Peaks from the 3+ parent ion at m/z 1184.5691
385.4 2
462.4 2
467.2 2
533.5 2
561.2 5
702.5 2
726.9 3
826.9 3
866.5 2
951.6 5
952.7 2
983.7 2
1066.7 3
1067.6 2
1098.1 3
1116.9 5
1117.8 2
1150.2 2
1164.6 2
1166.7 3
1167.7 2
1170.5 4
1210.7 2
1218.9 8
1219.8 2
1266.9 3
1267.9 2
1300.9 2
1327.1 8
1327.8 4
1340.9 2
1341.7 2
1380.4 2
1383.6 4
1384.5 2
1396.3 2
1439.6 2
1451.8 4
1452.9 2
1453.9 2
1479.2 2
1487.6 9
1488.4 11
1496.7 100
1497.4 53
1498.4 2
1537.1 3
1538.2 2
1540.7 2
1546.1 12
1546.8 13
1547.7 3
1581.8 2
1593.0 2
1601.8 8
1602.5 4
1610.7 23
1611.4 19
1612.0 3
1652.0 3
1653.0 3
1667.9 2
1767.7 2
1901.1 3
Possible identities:
#1 (+57.02)-FKEVPELTDEIANELDAEANTVDEYKENLR (30%)
#2 FK(+57.02)EVPELTDEIANELDAEANTVDEYKENLR (5%)
#3 something unlisted (65%)
Neutral mass: 3550.685 Da
Fragment matches, assuming the first:
385.4 2 none
462.4 2 none
467.2 2 none
533.5 2 a4
561.2 5 none
702.5 2 none
726.9 3 none
826.9 3 none
866.5 2 none
951.6 5 y7
952.7 2 y7 isotope
983.7 2 none
1066.7 3 y8
1067.6 2 y8 isotope
1098.1 3 none
1116.9 5 none
1117.8 2 none
1150.2 2 none
1164.6 2 none
1166.7 3 none
1167.7 2 none
1170.5 4 none
1210.7 2 none
1218.9 8 y21 2+
1219.8 2 none
1266.9 3 y10
1267.9 2 y10 isotope
1300.9 2 none
1327.1 8 none
1327.8 4 none
1340.9 2 b11-H2O
1341.7 2 b11-H2O isotope
1380.4 2 none
1383.6 4 y24 2+
1384.5 2 none
1396.3 2 none
1439.6 2 none
1451.8 4 y12
1452.9 2 y12 isotope
1453.9 2 none
1479.2 2 none
1487.6 9 y26-H2O 2+
1488.4 11 none
1496.7 100 y26 2+
1497.4 53 none
1498.4 2 none
1537.1 3 y27-H2O 2+
1538.2 2 none
1540.7 2 none
1546.1 12 y27 2+
1546.8 13 none
1547.7 3 none
1581.8 2 none
1593.0 2 none
1601.8 8 none
1602.5 4 none
1610.7 23 y28 2+
1611.4 19 none
1612.0 3 none
1652.0 3 y14
1653.0 3 y14 isotope
1667.9 2 none
1767.7 2 none
1901.1 3 b16

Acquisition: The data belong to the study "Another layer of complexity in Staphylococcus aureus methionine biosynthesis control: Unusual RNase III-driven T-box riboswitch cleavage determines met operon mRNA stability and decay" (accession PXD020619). Sample from Staphylococcus aureus subsp. aureus str. Newman. Recorded for this sample: strain: Newman; material: cells; medium: chemically defined medium without methionine; treatment: methionine addition after methionine deprivation; dose: 10 mM methionine; time: 240 min after methionine addition; method: Orbitrap Elite, label-free. Proteins were proteolysed with trypsin. Fragment ions were generated by CID. The fragment scans are low resolution (about ±0.5 m/z).